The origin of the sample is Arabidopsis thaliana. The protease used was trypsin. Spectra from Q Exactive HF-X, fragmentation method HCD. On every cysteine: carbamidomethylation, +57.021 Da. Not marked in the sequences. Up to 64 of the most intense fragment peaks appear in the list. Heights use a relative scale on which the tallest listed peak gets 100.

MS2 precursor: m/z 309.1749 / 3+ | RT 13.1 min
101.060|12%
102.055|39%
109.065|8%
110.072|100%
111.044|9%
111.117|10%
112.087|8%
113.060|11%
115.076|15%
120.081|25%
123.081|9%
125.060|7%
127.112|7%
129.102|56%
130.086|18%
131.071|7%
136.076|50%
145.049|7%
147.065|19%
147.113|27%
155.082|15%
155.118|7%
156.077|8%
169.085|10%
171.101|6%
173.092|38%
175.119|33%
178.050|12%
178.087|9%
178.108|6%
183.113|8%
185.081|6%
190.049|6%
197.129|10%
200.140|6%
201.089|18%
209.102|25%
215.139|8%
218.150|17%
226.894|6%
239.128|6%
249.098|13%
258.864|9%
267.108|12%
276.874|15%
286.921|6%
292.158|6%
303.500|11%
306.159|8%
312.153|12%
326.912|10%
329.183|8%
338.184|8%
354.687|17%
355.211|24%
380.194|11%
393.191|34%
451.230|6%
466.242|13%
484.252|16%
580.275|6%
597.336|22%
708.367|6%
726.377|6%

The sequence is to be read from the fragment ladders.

The 3+ precursor ion, m/z 309.1749, has neutral mass 924.503 Da.

y series, read from the C-terminus, starting from water plus a proton (19.018):
y1 147.113: +128.095 = K
y2 218.150: +71.037 = A
y3 355.211: +137.061 = H
y4 484.252: +129.041 = E
y5 597.336: +113.084 = L/I
y6 726.377: +129.041 = E
The last y ion falls 199.13 short of MH+, which corresponds to possibly A + K (order not shown)

b series, read from the N-terminus, beginning at a proton (1.007):
b2 200.140: +199.133 = possibly A + K (order not shown)
b3 329.183: +129.043 = E
b? 708.367: +379.184 = a gap, left open
From the last b ion to the whole peptide (MH+, less water): 199.13 = possibly A + K (order not shown)

These steps get as far as <gap 199.133>ELEHAK, leaving the gaps open. Mass does not tell L from I, so L stands for either.

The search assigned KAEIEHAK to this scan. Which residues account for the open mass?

199.133 Da is KA, whose residues add up to 199.132.
Total: 924.503 Da calculated, 924.503 Da from the precursor.

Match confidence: 99%
Fragment annotation: 147.11 [y1]; 218.15 [y2]; 355.21 [y3]; 178.11 [y3++]; 484.25 [y4]; 597.34 [y5]; 726.38 [y6]; 200.14 [b2]; 329.18 [b3]; 708.37 [b6]; 354.69 [b6++]; 129.10 [y1-H2O]; 130.09 [y1-NH3]; 338.18 [y3-NH3]; 466.24 [y4-H2O]; 183.11 [b2-NH3]; 312.15 [b3-NH3]; 303.50 [prec-NH3+++]; 380.19 [int(IEH)]; 451.23 [int(IEHA)]; 102.06 [imm. E]; 110.07 [imm. H]